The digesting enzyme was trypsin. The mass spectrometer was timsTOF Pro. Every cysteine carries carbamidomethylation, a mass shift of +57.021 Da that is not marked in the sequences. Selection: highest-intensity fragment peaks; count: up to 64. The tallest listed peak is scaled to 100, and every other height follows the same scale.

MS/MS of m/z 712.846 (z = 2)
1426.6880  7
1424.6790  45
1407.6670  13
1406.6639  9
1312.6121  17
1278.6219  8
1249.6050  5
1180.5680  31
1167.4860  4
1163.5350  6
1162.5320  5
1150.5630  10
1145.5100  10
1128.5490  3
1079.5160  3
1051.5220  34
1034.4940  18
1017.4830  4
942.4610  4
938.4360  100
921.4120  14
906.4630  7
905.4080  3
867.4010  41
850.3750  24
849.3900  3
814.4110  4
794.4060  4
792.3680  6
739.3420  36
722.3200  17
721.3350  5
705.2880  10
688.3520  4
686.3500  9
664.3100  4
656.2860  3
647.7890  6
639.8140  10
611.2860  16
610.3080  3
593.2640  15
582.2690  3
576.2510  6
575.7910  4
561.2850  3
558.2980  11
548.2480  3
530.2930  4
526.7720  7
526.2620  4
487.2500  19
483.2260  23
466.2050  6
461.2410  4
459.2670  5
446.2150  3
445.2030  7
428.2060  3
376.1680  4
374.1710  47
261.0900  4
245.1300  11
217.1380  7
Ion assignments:
483.2260 y4
611.2860 y5
739.3420 y6
867.4010 y7
938.4360 y8
1051.5220 y9
526.2620 y9²⁺
1180.5680 y10
245.1300 b2
374.1710 b3
487.2500 b4
558.2980 b5
686.3500 b6
814.4110 b7
942.4610 b8
1079.5160 b9
1150.5630 b10
575.7910 b10²⁺
1278.6219 b11
639.8140 b11²⁺
466.2050 y4-NH3
722.3200 y6-NH3
850.3750 y7-NH3
921.4120 y8-NH3
1034.4940 y9-NH3
1162.5320 y10-H2O
1163.5350 y10-NH3
582.2690 y10-NH3²⁺
647.7890 y11-NH3²⁺
217.1380 a2
1424.6790 prec
261.0900 int. ME
Peptide candidates:
- LMEIAQQQHAQQ - confident
Modifications: none | Backbone bonds with an ion: 10 of 11 | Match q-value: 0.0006 | Observed mass: 1423.677 Da | Peptide ends: one end was not made by the enzyme | Residues whose order the peaks leave open: L1-M2